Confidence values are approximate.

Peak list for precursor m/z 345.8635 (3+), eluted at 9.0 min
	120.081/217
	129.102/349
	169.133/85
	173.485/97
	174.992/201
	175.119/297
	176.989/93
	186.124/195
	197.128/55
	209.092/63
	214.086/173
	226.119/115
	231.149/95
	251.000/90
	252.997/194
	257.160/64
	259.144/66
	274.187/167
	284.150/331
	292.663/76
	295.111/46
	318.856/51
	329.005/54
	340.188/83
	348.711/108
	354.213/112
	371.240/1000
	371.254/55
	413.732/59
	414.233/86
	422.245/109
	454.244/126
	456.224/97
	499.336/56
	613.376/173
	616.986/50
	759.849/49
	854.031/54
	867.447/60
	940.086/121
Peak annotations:
* 175.12 = y1 +R
* 274.19 = y2 +V
* 371.24 = y3 +P
* 186.12 = y3²⁺
* 499.34 = y4 +K
* 613.38 = y5 +N
* 454.24 = y7²⁺ +FM(+15.99)
* 257.16 = y2-NH3
* 354.21 = y3-NH3
* 422.25 = y7-CH4SO²⁺
* 259.14 = b2-NH3
* 340.19 = precursor-NH3³⁺
* 169.13 = int(PV-CO)
* 197.13 = int(PV)
* 295.11 = int(FM(+15.99))
* 120.08 = immonium F
Putative peptide: KFM(+15.99)NKPVR (prob. 99%)
Formula: C46H78N14O11S
Monoisotopic mass: 1034.5695 Da
Error: -0.8 ppm
Matched intensity: 51%
Bonds covered: 6 of 7
From protein: RNA helicase (CHLRE_06g298650v5, A0A2K3DQS2)
Observed mass: 1034.569 Da
Stretches of unproven order: F2-M3

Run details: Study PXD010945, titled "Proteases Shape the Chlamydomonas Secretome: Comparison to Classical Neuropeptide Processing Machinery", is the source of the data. The biological source of the sample is Chlamydomonas reinhardtii. Proteolysis: trypsin. Data were collected on Orbitrap Fusion.